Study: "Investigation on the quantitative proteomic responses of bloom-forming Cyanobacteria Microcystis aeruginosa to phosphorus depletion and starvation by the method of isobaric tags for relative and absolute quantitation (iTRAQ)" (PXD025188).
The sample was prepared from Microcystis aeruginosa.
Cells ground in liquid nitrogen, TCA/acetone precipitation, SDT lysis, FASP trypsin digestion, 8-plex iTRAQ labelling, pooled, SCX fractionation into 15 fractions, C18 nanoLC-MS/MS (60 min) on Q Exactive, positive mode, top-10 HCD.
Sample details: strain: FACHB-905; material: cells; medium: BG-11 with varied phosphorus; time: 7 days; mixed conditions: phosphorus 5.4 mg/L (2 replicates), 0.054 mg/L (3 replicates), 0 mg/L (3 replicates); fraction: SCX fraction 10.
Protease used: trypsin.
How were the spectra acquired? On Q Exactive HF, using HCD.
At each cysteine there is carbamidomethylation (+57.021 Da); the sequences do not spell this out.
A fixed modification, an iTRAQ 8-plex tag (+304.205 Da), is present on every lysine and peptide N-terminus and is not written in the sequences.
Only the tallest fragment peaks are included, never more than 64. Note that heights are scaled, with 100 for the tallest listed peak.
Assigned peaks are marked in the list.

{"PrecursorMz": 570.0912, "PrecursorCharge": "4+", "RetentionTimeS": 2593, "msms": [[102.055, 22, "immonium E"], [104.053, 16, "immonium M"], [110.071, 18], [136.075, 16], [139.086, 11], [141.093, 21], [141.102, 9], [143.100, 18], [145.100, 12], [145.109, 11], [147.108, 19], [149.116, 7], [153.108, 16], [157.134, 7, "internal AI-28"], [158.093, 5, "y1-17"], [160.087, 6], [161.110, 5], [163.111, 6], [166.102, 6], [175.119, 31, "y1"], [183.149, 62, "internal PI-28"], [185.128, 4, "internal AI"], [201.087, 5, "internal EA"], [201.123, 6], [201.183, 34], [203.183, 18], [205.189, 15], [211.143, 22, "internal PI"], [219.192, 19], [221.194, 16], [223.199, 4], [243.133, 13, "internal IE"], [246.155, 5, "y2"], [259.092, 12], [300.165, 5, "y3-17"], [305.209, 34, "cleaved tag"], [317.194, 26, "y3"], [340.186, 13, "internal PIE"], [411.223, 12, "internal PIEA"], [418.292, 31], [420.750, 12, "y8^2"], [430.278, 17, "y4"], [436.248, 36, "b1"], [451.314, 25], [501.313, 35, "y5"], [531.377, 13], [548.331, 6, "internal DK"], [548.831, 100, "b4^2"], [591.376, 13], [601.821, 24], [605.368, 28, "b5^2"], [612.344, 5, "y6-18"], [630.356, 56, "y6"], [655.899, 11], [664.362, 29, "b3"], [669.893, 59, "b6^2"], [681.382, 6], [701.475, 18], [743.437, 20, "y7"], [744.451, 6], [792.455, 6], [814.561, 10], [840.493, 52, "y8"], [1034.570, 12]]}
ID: MLDKIEVPIEAIAAR
Certainty: 99%
Alternatives: none
Elemental formula: C88[13C]14H177N25[15N]2O28S
Precursor error: -1.3 ppm
Intensity explained: 61%
From protein: Enolase (eno, B0JMP6)
Species: Microcystis aeruginosa
Precursor neutral mass: 2276.336 Da